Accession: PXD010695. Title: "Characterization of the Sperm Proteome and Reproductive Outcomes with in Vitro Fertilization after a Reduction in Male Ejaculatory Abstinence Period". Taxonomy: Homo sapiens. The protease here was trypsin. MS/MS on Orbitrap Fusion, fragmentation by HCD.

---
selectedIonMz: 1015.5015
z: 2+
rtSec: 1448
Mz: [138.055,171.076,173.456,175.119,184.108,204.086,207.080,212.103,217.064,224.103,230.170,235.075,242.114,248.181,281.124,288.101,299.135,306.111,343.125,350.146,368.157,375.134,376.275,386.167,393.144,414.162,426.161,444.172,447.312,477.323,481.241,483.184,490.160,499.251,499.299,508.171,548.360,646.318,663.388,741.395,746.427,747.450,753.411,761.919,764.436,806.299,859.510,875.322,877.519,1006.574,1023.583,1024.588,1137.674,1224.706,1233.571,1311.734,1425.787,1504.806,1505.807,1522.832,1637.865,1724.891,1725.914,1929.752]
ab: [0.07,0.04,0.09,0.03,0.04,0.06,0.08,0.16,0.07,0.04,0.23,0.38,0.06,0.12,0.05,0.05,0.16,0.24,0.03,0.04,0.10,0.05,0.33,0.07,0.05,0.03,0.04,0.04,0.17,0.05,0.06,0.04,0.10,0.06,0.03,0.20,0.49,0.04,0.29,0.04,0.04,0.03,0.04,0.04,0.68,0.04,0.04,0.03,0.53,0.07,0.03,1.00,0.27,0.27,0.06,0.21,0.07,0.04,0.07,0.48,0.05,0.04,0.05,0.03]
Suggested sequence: M(ox)SASDPNSSIFLTDTAK(tmt) (confident, 99%)
Theoretical neutral mass: 2028.9877 Da
Error: +0.4 ppm
Explained intensity: 87%
Bonds covered: 15 of 16
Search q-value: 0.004
Observed mass: 2028.988 Da
Order not shown by the fragments: M1-S2
Annotated peaks:
376.275,y1
447.312,y2
548.360,y3
663.388,y4
764.436,y5
877.519,y6
1024.588,y7
1137.674,y8
1224.706,y9
1311.734,y10
1425.787,y11
1522.832,y12
761.919,y12 2+
1637.865,y13
1724.891,y14
235.075,b2
306.111,b3
393.144,b4
508.171,b5
806.299,b8
746.427,y5-H2O
859.510,y6-H2O
1006.574,y7-H2O
1505.807,y12-NH3
753.411,y12-NH3 2+
171.076,b2-CH4SO
217.064,b2-H2O
242.114,b3-CH4SO
288.101,b3-H2O
375.134,b4-H2O
444.172,b5-CH4SO
490.160,b5-H2O
875.322,b9-H2O
207.080,a2
184.108,PN-CO internal
212.103,PN internal
281.124,PNS-H2O internal
299.135,PNS internal
386.167,PNSS internal
414.162,SDPN internal
499.251,PNSSI internal
646.318,PNSSIF internal
230.170,tag ion